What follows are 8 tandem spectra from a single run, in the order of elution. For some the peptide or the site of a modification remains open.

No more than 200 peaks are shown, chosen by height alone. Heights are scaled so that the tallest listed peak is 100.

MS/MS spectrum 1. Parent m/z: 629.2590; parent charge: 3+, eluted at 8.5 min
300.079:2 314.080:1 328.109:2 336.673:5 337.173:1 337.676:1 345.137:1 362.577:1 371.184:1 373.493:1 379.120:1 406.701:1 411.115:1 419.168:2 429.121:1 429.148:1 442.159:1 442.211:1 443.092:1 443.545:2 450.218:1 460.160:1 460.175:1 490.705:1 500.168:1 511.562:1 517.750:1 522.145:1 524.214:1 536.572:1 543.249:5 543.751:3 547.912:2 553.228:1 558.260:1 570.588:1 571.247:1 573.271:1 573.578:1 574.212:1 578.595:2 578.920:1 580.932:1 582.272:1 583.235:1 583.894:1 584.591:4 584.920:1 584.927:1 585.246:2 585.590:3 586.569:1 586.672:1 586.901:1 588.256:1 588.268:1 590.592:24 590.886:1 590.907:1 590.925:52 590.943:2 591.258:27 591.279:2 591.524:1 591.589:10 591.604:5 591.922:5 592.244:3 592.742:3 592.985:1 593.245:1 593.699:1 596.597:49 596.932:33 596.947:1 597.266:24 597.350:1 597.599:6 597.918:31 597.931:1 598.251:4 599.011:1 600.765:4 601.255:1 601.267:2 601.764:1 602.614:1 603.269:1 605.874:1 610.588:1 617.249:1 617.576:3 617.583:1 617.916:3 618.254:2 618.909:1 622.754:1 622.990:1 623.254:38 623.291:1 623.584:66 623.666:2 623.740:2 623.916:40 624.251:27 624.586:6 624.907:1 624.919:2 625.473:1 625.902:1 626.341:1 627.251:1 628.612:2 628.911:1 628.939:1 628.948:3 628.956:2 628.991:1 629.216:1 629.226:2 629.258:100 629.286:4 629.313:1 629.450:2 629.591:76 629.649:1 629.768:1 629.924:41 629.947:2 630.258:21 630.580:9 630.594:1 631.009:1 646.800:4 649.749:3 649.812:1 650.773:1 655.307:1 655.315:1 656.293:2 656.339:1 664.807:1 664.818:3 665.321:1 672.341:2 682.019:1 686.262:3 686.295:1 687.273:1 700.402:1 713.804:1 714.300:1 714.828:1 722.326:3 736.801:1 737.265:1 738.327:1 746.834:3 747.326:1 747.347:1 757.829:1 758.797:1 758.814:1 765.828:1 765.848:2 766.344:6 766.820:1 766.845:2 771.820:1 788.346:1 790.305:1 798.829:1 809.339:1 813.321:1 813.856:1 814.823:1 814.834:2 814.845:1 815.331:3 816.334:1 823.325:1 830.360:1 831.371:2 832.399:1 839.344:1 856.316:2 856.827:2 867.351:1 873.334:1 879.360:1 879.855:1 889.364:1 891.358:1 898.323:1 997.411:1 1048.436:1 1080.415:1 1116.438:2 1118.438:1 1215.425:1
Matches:
1) QESDKN(+0.98)GESAS(+79.97)PERDR - 0.35
Neutral mass: 1884.755 Da
Annotated peaks: 328.109 b(3)-NH3+ | 336.673 y(5)++ | 337.173 y(5)++ isotope | 337.676 y(5)++ 2nd isotope | 345.137 b(3)+ | 371.184 y(6)-H3PO4++ | 406.701 y(7)-H3PO4++ | 442.159 b(4)-H2O+ | 450.218 y(8)-H3PO4++ | 460.160 b(4)+ | 490.705 y(8)-NH3++ | 524.214 b(10)++ | 543.249 y(10)-H3PO4++ | 543.751 y(10)-H3PO4++ isotope | 558.260 y(4)-NH3+ | 571.247 b(5)-NH3+ | 583.235 y(10)-H2O++ | 586.569 y(15)+++ | 586.901 y(15)+++ isotope | 588.268 b(5)+ | 592.244 y(10)++ | 592.742 y(10)++ isotope | 593.245 y(10)++ 2nd isotope | 596.597 prec-H3PO4+++ | 596.932 prec-H3PO4+++ isotope | 597.266 prec-H3PO4+++ 2nd isotope | 597.599 prec-H3PO4+++ 3rd isotope | 600.765 y(11)-H3PO4++ | 601.267 y(11)-H3PO4++ isotope | 601.764 y(11)-H3PO4++ 2nd isotope | 623.254 prec-H2O+++ | 623.584 prec-NH3+++ | 623.916 prec-NH3+++ isotope | 624.251 prec-NH3+++ 2nd isotope | 624.586 prec-NH3+++ 3rd isotope | 629.258 prec+++ | 649.749 y(11)++ | 655.315 y(5)-NH3+ | 664.818 y(12)-H3PO4++ | 665.321 y(12)-H3PO4++ isotope | 672.341 y(5)+ | 686.262 b(6)-NH3+ | 713.804 y(12)++ | 714.300 y(12)++ isotope | 722.326 y(13)-H3PO4++ | 765.848 y(14)-H3PO4++ | 790.305 b(14)-NH3++ | 814.834 y(14)++ | 815.331 y(14)++ isotope | 830.360 y(15)-H3PO4++ | 839.344 y(6)+ | 856.316 b(15)++ | 879.360 y(15)++ | 879.855 y(15)++ isotope | 889.364 b(8)+ | 997.411 y(8)+ | 1116.438 b(11)-H3PO4+

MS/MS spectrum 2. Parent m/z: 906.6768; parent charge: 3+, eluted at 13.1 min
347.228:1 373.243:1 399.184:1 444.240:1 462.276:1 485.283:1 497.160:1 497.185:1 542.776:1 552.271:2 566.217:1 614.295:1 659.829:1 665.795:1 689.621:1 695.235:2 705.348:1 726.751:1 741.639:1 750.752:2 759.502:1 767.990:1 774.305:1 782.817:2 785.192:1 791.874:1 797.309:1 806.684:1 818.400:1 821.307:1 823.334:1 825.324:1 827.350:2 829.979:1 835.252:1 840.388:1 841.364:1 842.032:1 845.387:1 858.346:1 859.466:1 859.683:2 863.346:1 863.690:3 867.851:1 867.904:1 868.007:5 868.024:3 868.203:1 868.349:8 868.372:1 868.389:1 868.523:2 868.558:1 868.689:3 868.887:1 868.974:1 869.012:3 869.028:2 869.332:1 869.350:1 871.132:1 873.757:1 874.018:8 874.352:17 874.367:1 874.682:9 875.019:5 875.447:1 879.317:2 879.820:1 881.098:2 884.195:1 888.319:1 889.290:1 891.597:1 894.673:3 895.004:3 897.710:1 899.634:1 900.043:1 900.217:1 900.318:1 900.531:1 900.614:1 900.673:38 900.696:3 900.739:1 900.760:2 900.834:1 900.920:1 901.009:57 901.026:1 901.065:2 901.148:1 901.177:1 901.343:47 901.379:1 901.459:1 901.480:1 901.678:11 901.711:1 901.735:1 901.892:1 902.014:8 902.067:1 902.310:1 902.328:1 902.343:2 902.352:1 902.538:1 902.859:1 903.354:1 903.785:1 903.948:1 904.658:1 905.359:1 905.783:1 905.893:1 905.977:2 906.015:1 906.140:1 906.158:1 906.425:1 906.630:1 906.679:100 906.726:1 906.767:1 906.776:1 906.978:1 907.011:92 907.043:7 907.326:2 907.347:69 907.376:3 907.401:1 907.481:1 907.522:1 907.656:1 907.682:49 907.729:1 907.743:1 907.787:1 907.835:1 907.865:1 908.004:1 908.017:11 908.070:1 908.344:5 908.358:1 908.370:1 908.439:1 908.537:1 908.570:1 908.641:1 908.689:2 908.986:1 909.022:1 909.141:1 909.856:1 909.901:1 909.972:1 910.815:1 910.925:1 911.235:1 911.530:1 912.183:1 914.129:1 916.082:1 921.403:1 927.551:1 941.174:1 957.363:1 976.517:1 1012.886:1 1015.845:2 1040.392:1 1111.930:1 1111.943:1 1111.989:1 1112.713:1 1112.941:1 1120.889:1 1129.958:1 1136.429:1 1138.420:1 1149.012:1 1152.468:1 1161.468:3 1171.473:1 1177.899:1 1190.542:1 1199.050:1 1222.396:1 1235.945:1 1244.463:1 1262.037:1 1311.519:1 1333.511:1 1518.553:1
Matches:
1) ETS(+79.97)VS(+79.97)KEDTDHEEKAS(+79.97)NEDVTK - 0.20
2) ETS(+79.97)VS(+79.97)KEDT(+79.97)DHEEKASNEDVTK - 0.10
Neutral mass: 2717.009 Da
Annotated peaks under the best match: 347.228 y(3)+ | 399.184 b(4)-H3PO4+ | 444.240 y(4)-H2O+ | 497.160 b(4)+ | 695.235 b(11)++ | 705.348 y(6)+ | 750.752 b(12)-H2O++ | 782.817 y(13)-NH3++ | 823.334 b(7)-H3PO4+ | 829.979 y(20)+++ | 845.387 y(8)-H3PO4+ | 874.018 prec-H3PO4+++ | 874.352 prec-H3PO4+++ isotope | 874.682 prec-H3PO4+++ 2nd isotope | 875.019 prec-H3PO4+++ 3rd isotope | 879.317 b(14)-H2O++ | 879.820 b(14)-H2O++ isotope | 888.319 b(14)++ | 900.673 prec-H2O+++ | 906.679 prec+++ | 1111.989 y(19)-H3PO4++ | 1152.468 y(19)-NH3++ | 1177.899 b(19)-NH3++ | 1235.945 b(20)++ | 1244.463 y(20)++

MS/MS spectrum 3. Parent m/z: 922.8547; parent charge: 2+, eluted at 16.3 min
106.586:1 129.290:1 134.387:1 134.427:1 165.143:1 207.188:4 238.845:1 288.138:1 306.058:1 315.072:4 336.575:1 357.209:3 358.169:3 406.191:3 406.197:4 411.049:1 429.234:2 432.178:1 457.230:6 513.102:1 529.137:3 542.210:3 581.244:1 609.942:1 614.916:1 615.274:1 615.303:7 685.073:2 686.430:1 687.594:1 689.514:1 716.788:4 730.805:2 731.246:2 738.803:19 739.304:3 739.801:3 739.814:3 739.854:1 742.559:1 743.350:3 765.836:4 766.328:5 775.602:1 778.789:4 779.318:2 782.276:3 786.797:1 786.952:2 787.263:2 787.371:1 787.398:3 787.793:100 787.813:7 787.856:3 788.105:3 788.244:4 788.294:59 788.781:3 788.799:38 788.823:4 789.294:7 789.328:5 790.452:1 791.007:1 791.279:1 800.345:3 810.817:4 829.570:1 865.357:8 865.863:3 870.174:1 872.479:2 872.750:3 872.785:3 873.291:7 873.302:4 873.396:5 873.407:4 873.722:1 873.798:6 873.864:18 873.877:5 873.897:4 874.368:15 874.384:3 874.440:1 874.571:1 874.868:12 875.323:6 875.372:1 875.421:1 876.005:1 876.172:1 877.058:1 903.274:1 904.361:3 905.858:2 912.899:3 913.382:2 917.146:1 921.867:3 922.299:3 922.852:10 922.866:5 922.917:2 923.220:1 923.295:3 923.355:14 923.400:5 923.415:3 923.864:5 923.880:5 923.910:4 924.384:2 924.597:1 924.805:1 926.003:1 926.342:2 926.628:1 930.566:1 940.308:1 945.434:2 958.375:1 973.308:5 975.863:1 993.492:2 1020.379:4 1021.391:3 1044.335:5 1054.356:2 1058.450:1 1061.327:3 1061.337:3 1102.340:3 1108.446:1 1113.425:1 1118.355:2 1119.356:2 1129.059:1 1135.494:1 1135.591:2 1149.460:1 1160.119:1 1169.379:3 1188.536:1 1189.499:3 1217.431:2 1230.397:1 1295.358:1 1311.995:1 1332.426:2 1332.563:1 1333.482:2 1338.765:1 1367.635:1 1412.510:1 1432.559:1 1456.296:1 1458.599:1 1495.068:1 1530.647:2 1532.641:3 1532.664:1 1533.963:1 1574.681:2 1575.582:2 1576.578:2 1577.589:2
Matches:
1) KVEEEQEADEEDVS(+79.97)E - 0.40
Neutral mass: 1843.695 Da
Annotated peaks: 357.209 b(3)+ | 615.303 b(5)+ | 743.350 b(6)+ | 765.836 b(13)++ | 800.345 b(14)-H3PO4++ | 873.864 prec-H3PO4++ | 874.368 prec-H3PO4++ isotope | 875.323 y(8)-H3PO4+ | 922.852 prec++ | 973.308 y(8)+ | 1058.450 b(9)+ | 1102.340 y(9)+ | 1230.397 y(10)+ | 1530.647 b(13)+

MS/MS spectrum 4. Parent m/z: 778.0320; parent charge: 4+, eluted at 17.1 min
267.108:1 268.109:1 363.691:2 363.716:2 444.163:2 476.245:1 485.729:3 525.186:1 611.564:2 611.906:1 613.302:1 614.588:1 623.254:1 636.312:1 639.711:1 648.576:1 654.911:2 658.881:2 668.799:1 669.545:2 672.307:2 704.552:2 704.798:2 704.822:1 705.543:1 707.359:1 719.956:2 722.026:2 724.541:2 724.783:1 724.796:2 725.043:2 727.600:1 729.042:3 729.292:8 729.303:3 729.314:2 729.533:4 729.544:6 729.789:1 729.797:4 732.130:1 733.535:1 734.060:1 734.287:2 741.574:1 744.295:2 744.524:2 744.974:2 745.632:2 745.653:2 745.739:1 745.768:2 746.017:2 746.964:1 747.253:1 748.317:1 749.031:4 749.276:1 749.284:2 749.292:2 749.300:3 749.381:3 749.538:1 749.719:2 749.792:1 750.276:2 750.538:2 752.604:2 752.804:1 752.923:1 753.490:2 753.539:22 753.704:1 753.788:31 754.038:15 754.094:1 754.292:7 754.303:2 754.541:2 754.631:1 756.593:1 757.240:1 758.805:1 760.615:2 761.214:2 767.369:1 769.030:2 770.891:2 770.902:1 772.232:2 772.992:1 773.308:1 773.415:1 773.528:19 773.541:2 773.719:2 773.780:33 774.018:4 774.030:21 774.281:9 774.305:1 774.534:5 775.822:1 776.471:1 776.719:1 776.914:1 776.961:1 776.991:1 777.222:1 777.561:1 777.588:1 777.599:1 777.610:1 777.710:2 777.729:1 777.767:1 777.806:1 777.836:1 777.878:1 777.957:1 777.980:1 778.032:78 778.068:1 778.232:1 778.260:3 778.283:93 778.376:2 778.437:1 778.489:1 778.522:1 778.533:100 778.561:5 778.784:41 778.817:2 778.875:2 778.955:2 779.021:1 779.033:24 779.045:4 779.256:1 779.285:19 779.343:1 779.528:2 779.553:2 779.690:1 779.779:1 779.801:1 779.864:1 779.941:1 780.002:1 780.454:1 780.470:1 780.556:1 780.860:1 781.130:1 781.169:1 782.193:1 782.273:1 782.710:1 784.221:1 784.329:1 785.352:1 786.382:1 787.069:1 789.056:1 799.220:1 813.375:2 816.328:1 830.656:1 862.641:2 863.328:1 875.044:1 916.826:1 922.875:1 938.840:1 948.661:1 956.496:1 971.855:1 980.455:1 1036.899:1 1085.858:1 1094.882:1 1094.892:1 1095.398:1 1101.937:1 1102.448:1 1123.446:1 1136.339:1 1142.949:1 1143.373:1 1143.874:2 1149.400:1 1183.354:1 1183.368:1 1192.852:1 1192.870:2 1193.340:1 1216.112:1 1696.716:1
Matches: unassigned
Neutral mass: 3108.099 Da

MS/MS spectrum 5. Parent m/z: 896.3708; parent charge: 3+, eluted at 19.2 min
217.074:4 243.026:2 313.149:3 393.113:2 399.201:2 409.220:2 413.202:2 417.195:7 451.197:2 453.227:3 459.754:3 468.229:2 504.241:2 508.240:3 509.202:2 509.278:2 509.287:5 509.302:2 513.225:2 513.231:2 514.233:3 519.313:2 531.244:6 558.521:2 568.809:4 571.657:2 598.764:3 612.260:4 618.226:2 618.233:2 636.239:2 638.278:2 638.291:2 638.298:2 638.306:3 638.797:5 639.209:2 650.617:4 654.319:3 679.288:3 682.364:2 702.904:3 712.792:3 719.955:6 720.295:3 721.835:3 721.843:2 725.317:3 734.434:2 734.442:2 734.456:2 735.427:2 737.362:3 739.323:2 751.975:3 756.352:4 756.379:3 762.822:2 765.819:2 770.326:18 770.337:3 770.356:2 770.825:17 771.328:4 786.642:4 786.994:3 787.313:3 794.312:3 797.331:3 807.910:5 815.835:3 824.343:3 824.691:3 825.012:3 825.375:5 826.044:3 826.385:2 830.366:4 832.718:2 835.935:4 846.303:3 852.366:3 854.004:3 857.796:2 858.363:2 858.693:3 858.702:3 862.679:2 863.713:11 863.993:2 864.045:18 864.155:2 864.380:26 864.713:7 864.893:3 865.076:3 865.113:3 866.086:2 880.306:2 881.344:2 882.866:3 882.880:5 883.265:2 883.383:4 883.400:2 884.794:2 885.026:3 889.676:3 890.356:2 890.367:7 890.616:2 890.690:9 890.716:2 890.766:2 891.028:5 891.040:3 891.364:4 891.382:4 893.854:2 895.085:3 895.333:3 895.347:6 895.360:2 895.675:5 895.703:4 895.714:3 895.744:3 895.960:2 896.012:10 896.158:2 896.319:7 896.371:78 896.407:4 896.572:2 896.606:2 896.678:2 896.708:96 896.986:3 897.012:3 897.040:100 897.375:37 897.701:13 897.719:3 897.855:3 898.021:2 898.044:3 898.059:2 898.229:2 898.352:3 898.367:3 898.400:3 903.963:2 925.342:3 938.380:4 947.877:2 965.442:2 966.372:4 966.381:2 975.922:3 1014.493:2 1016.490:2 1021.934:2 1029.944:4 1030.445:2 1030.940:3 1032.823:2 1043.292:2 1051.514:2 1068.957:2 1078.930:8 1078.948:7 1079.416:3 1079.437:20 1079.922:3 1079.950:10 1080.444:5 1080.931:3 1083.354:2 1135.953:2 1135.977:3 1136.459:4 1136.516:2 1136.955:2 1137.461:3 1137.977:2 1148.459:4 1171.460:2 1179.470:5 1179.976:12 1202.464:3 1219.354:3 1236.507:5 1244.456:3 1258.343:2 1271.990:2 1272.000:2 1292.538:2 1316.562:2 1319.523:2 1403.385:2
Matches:
1) DTLSNPQS(+79.97)PQPS(+79.97)PYNS(+79.97)PKPQHK - 0.90
2) DTLSNPQS(+79.97)PQPS(+79.97)PY(+79.97)NSPKPQHK - 0.05
Formula: C106H166N31O45P3
Explained intensity: 33%
Protein match: E3 ubiquitin-protein ligase NEDD4-like (NEDD4L, Q96PU5)
Neutral mass: 2686.091 Da
Annotated peaks under the best match: 417.195 b(4)+ | 508.240 y(8)++ | 509.287 y(4)+ | 513.231 b(5)-H2O+ | 531.244 b(5)+ | 618.226 internal PQS(+79.97)PQ | 638.298 y(10)++ | 712.792 y(11)-H2O++ | 734.434 y(6)+ | 739.323 b(7)-NH3+ | 756.352 b(7)+ | 770.326 y(12)++ | 770.825 y(12)++ isotope | 771.328 y(12)++ 2nd isotope | 824.343 y(20)+++ | 825.375 b(8)-H3PO4+ | 826.385 b(8)-H3PO4+ isotope | 863.713 prec-H3PO4+++ | 864.045 prec-H3PO4+++ isotope | 864.380 prec-H3PO4+++ 2nd isotope | 864.713 prec-H3PO4+++ 3rd isotope | 882.880 y(14)++ | 883.383 y(14)++ isotope | 890.367 prec-H2O+++ | 890.690 prec-NH3+++ | 891.028 prec-NH3+++ isotope | 891.364 prec-NH3+++ 2nd isotope | 896.371 prec+++ | 966.372 y(15)++ | 1029.944 y(17)-H3PO4++ | 1030.445 y(17)-H3PO4++ isotope | 1030.940 y(17)-H3PO4++ 2nd isotope | 1078.930 y(17)++ | 1079.437 y(17)++ isotope | 1135.977 y(18)++ | 1148.459 b(10)+ | 1179.470 y(19)++ | 1179.976 y(19)++ isotope | 1202.464 b(20)++

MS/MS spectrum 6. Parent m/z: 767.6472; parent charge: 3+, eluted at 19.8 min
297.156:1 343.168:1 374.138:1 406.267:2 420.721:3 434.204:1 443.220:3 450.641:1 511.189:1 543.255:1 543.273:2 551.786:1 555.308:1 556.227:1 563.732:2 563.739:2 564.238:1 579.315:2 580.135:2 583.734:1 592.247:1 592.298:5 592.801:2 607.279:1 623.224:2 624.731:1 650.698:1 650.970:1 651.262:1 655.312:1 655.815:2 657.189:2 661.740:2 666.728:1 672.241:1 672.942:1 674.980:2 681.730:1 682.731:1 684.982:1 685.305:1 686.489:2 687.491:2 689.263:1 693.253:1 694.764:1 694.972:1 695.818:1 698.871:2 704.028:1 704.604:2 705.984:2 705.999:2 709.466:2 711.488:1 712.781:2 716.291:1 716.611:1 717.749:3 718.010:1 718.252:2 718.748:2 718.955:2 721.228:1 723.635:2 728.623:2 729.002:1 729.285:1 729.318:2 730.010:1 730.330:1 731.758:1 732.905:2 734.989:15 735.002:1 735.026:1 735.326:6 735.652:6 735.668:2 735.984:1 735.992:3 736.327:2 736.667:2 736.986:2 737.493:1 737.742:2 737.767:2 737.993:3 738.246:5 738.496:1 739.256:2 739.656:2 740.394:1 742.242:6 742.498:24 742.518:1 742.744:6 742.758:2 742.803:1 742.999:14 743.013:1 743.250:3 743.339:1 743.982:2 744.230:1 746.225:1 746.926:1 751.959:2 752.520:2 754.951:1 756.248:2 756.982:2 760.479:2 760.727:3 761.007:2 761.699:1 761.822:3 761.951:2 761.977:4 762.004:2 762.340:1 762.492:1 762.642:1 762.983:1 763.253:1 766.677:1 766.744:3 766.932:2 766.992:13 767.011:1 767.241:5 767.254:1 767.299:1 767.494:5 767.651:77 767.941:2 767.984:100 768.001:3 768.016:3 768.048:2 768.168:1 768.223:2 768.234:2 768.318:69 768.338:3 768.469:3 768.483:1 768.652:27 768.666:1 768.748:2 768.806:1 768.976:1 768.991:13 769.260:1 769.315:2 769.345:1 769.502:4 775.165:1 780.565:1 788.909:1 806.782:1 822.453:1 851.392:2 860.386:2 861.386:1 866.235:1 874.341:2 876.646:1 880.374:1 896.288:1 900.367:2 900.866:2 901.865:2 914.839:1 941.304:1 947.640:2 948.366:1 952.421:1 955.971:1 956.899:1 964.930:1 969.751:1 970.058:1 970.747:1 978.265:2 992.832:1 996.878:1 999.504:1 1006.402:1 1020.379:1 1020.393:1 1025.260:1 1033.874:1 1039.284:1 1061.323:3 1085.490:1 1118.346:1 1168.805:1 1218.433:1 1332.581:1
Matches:
1) DEEKPKIEDVGS(+79.97)DEEDDSGK - 0.75
2) DEEKPKIEDVGSDEEDDS(+79.97)GK - 0.10
Neutral mass: 2299.920 Da
Annotated peaks under the best match: 592.298 b(10)++ | 592.801 b(10)++ isotope | 655.312 b(12)-H3PO4++ | 655.815 b(12)-H3PO4++ isotope | 666.728 y(12)++ | 734.989 prec-H3PO4+++ | 735.326 prec-H3PO4+++ isotope | 761.822 b(13)++ | 761.977 prec-NH3+++ | 767.651 prec+++ | 767.984 prec+++ isotope | 900.367 y(16)++ | 900.866 y(16)++ isotope | 956.899 b(17)-H3PO4++ | 996.878 b(17)-H2O++ | 1020.379 y(10)-H3PO4+ | 1118.346 y(10)+

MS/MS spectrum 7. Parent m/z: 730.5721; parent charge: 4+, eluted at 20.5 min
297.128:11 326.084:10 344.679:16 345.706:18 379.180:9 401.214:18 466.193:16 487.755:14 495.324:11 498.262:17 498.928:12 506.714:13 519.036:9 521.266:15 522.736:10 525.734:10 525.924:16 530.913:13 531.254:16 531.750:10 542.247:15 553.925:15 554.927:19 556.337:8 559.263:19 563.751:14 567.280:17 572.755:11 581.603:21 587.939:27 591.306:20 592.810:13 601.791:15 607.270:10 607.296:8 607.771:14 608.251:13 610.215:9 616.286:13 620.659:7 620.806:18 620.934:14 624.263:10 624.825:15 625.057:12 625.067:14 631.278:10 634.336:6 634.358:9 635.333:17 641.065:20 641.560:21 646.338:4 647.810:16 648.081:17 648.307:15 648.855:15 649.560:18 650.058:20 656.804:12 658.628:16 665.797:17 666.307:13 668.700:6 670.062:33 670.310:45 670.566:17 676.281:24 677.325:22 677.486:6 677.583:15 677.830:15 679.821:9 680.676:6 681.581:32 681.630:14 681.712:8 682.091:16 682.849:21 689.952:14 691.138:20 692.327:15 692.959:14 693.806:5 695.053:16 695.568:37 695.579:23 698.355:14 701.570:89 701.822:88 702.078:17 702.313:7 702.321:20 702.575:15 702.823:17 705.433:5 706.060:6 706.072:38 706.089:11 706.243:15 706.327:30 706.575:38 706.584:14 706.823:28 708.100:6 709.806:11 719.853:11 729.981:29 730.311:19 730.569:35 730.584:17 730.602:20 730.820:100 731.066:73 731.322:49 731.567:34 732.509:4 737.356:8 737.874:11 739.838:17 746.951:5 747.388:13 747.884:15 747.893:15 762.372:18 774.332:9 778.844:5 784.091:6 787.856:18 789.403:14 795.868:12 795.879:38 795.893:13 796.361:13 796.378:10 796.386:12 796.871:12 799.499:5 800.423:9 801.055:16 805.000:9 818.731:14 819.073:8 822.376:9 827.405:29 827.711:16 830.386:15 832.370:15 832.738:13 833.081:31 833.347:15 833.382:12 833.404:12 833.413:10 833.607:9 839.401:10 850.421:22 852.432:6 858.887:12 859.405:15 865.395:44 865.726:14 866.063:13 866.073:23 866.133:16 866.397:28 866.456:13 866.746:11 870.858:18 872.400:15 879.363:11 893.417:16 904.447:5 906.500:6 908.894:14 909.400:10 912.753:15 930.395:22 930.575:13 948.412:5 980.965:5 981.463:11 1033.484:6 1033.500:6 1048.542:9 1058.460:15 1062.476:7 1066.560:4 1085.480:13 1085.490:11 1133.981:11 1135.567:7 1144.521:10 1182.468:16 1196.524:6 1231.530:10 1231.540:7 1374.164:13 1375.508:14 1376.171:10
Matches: no reliable match
Neutral mass: 2918.259 Da

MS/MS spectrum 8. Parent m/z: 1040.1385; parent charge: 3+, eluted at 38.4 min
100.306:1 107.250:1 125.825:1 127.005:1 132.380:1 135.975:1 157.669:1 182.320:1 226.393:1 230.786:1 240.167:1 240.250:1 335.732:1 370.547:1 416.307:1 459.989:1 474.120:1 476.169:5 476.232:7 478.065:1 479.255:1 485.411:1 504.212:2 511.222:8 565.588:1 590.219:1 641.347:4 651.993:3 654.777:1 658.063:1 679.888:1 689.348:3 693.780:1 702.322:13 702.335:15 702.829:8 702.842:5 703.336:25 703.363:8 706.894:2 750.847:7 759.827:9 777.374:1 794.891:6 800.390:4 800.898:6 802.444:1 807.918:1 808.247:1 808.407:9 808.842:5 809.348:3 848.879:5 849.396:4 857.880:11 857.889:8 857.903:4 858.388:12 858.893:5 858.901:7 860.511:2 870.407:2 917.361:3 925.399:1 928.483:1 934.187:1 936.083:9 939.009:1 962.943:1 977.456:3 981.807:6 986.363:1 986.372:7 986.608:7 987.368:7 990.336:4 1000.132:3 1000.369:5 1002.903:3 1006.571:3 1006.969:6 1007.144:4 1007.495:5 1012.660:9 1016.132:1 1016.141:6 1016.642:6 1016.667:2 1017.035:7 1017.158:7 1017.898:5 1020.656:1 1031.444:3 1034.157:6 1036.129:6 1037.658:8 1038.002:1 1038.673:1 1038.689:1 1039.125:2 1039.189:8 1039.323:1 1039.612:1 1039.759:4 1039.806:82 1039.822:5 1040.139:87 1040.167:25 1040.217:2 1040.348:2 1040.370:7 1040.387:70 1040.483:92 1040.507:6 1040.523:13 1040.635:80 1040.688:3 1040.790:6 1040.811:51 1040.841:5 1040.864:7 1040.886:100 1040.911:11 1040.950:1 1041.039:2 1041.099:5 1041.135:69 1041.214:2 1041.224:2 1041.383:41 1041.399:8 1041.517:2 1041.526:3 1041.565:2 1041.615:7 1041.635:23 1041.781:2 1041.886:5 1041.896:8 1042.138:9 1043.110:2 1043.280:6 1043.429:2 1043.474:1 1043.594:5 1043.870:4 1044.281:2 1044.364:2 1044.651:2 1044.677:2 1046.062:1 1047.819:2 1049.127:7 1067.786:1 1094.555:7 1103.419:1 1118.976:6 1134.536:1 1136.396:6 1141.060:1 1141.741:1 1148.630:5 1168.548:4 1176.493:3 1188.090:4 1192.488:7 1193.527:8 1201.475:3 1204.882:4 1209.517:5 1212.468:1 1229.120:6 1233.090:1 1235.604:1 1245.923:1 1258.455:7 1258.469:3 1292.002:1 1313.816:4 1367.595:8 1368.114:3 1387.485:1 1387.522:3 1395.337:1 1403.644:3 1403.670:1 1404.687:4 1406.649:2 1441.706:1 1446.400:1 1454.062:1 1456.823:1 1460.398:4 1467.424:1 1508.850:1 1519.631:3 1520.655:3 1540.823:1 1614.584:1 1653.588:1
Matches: no reliable match
Neutral mass: 3117.394 Da

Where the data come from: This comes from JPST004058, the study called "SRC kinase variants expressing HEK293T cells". Derived from Homo sapiens. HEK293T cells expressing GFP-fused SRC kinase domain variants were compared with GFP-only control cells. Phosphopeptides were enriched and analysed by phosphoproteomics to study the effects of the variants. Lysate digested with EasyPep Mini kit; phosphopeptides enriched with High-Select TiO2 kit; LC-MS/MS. The sample: strain: HEK293T; material: cell lysate; extract: TiO2 phosphopeptide enrichment; genotype: GFP only (control). The proteins underwent trypsin digestion.